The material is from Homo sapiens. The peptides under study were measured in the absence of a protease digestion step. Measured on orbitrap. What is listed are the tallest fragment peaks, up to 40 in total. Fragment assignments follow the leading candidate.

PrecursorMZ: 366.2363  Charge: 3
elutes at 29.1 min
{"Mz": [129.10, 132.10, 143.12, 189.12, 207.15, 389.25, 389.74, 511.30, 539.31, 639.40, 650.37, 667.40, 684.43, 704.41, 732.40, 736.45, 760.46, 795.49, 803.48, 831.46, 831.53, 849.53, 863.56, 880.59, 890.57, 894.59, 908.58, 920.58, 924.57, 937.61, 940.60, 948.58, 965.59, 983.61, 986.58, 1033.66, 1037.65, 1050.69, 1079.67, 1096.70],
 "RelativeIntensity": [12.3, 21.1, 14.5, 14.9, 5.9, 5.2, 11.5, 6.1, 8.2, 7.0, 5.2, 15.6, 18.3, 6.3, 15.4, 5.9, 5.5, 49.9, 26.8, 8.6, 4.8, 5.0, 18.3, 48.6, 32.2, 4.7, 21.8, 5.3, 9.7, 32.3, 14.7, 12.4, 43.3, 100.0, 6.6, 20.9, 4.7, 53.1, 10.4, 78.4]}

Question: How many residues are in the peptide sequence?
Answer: The peptide is 9 residues long.

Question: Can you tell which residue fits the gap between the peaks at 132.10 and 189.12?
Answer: Spacing 57.02 -> glycine (G), residue mass 57.02.

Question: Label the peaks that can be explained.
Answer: 132.10 (y1), 189.12 (y2), 940.60 (y8), 539.31 (b4), 667.40 (b5), 795.49 (b6), 908.58 (b7), 650.37 (b5-NH3), 389.25 (b6-H2O^2), 389.74 (b6-NH3^2), 890.57 (b7-H2O), 948.58 (b8-NH3), 880.59 (a7), 1096.70 (precursor), 511.30 (int PREK), 639.40 (int PREKK)

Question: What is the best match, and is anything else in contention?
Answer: RPREKKLGL
Probability: 0.99